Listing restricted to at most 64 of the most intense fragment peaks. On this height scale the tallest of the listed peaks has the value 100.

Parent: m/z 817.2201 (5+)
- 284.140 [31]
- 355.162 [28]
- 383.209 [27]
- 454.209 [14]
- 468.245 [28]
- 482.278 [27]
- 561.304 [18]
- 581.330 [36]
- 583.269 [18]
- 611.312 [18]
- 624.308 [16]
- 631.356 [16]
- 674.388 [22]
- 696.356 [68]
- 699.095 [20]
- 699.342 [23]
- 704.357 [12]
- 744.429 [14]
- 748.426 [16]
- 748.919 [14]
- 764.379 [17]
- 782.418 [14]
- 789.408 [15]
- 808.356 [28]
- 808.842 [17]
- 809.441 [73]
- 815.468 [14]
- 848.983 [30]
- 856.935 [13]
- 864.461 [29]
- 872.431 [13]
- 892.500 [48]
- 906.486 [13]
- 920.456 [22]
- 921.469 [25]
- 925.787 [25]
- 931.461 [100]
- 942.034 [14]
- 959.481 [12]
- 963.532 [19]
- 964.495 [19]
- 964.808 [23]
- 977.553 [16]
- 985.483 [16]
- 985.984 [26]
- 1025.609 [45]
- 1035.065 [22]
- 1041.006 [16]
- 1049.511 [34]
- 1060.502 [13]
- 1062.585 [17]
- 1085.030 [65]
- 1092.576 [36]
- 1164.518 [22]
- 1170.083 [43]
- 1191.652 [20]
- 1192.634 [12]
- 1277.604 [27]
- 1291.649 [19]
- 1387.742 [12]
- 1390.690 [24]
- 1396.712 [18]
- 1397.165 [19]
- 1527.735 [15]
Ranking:
1. LDPQELLPWVVPNNQGIAQEEALHLIDEMDLNGDKK: near certain, 99%
Mass error: +4.3 ppm
Backbone bonds with an ion: 20 of 35
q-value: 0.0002
Observed mass: 4081.064 Da
Order not fixed by the main ion series: L1-E5, N13-Q15, G16-I17, A18-Q19, E20-L23, N32-K36
Peak assignments: 284.14 is PW internal, 355.16 is PQE internal, 383.21 is PWV internal, 454.21 is PNNQ internal, 468.25 is PQEL internal, 482.28 is PWVV internal, 561.30 is y5, 581.33 is PQELL internal, 583.27 is b5, 624.31 is PNNQGI internal, 674.39 is y6, 696.36 is b6, 764.38 is y13++, 789.41 is y7, 809.44 is b7, 906.49 is b8, 920.46 is y8, 931.46 is y25+++, 964.50 is y26+++, 985.48 is y17++, 985.98 is y17++ M+1, 1041.01 is y18-NH3++, 1049.51 is y9, 1085.03 is y19++, 1092.58 is b9, 1164.52 is y10, 1170.08 is y21++, 1191.65 is b10, 1277.60 is y11, 1387.74 is b12, 1390.69 is y12, 1527.74 is y13

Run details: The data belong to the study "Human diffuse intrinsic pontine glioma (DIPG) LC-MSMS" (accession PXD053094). Organism: Homo sapiens. Sample conditions: material: anti-Flag immunoprecipitate from whole-cell lysate; extract: Flag affinity pull-down, SDS-PAGE gel bands. The proteins had been digested by trypsin. Run on Q Exactive HF, fragmented with HCD.